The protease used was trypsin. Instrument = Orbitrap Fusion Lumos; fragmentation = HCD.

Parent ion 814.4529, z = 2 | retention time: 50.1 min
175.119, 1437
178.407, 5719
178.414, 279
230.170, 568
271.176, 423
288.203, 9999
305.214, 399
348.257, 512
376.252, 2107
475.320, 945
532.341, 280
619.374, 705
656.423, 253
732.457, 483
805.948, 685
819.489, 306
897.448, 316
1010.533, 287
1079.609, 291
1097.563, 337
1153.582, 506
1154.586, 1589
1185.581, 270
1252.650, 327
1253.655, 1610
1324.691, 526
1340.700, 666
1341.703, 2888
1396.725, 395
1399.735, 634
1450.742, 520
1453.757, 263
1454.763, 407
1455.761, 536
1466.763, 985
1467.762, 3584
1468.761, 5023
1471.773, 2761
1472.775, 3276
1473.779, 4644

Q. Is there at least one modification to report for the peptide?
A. Yes, specifically a TMTpro tag on the N-terminus.

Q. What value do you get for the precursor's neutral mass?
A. It is 1626.891 Da, since (m/z − 1.00728) × 2 gives that value.

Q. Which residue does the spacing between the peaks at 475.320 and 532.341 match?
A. The two peaks differ by 57.021; this matches glycine (G), residue mass 57.021.

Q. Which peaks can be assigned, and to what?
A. {"175.119": "y1", "271.176": "y2-NH3", "288.203": "y2", "305.214": "whole tag", "348.257": "a1", "376.252": "b1", "475.320": "b2", "532.341": "b3", "619.374": "b4", "732.457": "b5", "819.489": "b6", "1153.582": "y11", "1252.650": "y12", "1340.700": "b11"}

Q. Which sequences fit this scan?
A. (tmtpro)-AVGSISSTAFDIR
Match probability: 0.99

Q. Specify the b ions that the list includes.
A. b1, b2, b3, b4, b5, b6 and b11.

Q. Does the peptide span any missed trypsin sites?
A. No site was missed.

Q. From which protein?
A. Clustered mitochondria protein homolog (CLUH, O75153), residues 704 to 716.